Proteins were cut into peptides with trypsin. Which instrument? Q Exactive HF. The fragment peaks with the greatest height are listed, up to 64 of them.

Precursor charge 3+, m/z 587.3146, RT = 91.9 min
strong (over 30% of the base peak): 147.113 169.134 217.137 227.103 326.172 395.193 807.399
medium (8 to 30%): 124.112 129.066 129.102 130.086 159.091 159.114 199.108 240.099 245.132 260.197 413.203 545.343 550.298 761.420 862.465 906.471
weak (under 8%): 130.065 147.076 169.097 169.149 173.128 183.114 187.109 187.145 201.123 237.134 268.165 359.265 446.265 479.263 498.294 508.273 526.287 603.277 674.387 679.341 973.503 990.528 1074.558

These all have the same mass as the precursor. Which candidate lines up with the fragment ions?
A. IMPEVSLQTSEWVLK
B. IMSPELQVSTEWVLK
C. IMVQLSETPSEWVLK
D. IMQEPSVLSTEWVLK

Best fit: A

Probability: 0.99
Fragment assignments: 147.113 is y1 +K; 260.197 is y2 +L; 359.265 is y3 +V; 545.343 is y4 +W; 674.387 is y5 +E; 761.420 is y6 +S; 862.465 is y7 +T; 990.528 is y8 +Q; 245.132 is b2 +IM; 129.102 is y1-H2O; 130.086 is y1-NH3; 973.503 is y8-NH3; 217.137 is a2; 326.172 is internal PEV; 413.203 is internal PEVS; 526.287 is internal PEVSL; 159.091 is W immonium